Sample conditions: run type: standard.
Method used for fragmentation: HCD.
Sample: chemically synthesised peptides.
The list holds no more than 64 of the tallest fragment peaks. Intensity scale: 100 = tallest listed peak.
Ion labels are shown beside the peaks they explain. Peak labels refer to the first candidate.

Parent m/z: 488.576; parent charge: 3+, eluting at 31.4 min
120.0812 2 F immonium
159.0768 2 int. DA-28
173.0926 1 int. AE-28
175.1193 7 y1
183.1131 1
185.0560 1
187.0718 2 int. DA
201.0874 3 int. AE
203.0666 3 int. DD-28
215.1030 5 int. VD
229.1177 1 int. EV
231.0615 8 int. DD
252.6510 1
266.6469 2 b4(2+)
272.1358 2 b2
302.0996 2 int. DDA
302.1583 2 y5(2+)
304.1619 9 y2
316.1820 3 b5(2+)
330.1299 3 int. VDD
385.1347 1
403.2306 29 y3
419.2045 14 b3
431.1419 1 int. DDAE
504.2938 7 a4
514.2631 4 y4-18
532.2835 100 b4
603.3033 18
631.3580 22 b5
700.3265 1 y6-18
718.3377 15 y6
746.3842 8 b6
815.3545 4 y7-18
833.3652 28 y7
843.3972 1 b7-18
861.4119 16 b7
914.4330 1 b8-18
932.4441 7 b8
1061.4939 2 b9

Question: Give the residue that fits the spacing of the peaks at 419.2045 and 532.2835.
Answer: Spacing 113.0790 -> leucine or isoleucine (L/I), residue mass 113.0841.

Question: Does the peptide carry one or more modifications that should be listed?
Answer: Negative.

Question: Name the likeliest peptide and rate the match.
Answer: RDFLVDDAEVER (0.99)